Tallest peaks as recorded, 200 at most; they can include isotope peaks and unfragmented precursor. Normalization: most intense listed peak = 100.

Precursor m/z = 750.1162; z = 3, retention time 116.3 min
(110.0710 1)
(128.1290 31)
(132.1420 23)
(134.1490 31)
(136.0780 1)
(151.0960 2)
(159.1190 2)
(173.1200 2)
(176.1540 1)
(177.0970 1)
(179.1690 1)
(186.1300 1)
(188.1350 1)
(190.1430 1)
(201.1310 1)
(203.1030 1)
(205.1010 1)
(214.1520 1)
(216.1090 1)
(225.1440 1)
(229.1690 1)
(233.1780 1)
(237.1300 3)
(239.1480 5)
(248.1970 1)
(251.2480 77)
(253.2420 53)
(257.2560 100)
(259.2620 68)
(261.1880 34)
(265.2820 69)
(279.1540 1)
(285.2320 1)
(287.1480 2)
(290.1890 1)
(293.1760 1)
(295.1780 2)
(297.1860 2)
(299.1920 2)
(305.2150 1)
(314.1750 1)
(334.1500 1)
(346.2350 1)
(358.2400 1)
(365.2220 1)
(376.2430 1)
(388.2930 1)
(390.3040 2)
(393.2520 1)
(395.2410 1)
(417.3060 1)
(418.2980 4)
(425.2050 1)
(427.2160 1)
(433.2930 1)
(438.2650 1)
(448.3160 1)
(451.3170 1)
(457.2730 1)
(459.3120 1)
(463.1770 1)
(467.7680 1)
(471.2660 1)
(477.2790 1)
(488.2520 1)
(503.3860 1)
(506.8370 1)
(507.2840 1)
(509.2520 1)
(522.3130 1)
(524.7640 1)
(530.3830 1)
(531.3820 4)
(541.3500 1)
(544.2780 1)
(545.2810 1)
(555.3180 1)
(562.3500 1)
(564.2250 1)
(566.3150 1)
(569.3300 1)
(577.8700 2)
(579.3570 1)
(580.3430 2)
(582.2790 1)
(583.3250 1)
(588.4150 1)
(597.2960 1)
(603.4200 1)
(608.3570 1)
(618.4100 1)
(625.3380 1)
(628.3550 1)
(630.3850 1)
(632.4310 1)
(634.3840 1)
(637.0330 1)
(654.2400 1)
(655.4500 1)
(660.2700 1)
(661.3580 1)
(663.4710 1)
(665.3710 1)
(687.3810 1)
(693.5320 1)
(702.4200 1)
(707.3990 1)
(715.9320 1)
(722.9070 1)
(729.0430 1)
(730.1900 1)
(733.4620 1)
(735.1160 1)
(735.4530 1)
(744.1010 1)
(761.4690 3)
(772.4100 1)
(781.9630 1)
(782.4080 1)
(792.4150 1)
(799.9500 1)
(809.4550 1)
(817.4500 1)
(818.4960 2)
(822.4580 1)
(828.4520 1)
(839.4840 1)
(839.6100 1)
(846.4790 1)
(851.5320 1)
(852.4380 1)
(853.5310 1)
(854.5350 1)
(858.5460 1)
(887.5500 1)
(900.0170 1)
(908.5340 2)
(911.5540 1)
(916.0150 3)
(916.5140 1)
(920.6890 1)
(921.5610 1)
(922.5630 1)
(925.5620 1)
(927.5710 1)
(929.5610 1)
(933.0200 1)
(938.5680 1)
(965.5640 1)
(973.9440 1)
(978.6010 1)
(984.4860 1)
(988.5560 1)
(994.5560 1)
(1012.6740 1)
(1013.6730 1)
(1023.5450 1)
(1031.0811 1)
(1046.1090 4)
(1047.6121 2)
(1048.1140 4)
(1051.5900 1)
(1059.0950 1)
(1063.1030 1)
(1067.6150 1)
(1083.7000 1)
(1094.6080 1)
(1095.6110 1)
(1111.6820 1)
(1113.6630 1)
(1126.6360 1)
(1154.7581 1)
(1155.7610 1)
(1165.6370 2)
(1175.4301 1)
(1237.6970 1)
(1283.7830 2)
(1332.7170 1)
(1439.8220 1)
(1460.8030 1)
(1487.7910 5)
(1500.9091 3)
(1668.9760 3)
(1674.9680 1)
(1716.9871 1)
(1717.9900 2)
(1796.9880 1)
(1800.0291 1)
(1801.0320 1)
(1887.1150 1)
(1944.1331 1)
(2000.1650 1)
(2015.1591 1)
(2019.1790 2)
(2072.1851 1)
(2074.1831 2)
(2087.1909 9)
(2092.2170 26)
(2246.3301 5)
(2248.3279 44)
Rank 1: [TMTpro]-IITEGFEAAK[TMTpro]EK[TMTpro]
ID confidence: fairly high
Modified residues: a TMTpro tag on the N-terminus, a TMTpro tag on K10 and a TMTpro tag on K12
Matched intensity: 23%
Backbone bonds with an ion: 11 of 11
Matched peaks:
2248.3279,parent
134.1490,reporter
128.1290,reporter
132.1420,reporter
418.2980,b1
531.3820,b2
761.4690,b4
916.0150,y11^2
1668.9760,b10
1717.9900,y10
818.4960,b5
1283.7830,y6
577.8700,y5^2
390.3040,a1
1165.6370,b8
632.4310,b3
305.2150,tag ion
744.1010,parent-H2O^3
1094.6080,b7
965.5640,b6
1083.7000,y4
916.5140,y11^2 13C
451.3170,y1
1012.6740,y3
503.3860,a2
562.3500,y2-H2O
715.9320,y7^2
1095.6110,b7 13C
799.9500,y9-H2O^2
1013.6730,y3 13C
1155.7610,y5 13C
1154.7581,y5
506.8370,y3^2

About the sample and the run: In terms of species, the sample is from Cricetulus griseus. Experimental condition: run type: fraction series; strain: CHO-K1 GS; material: cells; extract: tryptic peptides, high pH reversed-phase fraction; fraction: fraction 3. Enzymatic digestion was performed using trypsin. MS instrument: timsTOF Pro.